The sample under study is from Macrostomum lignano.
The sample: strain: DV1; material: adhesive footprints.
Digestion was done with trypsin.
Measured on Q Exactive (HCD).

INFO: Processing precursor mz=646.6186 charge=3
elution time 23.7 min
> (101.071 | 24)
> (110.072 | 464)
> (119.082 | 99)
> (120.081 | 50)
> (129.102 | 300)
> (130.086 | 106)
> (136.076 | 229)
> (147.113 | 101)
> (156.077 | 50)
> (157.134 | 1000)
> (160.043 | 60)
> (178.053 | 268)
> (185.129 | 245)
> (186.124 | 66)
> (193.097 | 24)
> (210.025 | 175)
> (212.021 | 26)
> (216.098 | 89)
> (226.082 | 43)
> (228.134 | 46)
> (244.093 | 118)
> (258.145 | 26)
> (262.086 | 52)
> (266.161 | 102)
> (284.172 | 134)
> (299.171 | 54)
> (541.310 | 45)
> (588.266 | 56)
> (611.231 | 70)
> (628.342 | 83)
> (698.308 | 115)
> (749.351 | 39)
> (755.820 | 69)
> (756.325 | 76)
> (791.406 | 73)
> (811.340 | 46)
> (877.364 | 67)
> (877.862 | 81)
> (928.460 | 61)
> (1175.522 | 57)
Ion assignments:
- 147.113: y1
- 284.172: y2
- 541.310: y5
- 628.342: y6
- 791.406: y7
- 928.460: y8
- 1175.522: y10
- 588.266: y10^2
- 698.308: y12^2
- 755.820: y13^2
- 877.364: y15^2
- 185.129: b2
- 299.171: b3
- 129.102: y1-H2O
- 130.086: y1-NH3
- 266.161: y2-H2O
- 811.340: y14-H2O^2
- 157.134: a2
- 216.098: int(NE-CO)
- 226.082: int(NE-H2O)
- 228.134: int(LN)
- 244.093: int(NE)
- 258.145: int(GSL)
- 110.072: imm(H)
- 136.076: imm(Y)
- 756.325: y13^2 iso1
- 877.862: y15^2 iso1
Peptide: ALNEDGYSC[Carbamidomethyl]HYSGSLHK
Certainty: near certain
Chemical formula: C82H120N24O29S; Error: -1.8 ppm; Intensity explained: 79%; Bonds covered: 11 of 16; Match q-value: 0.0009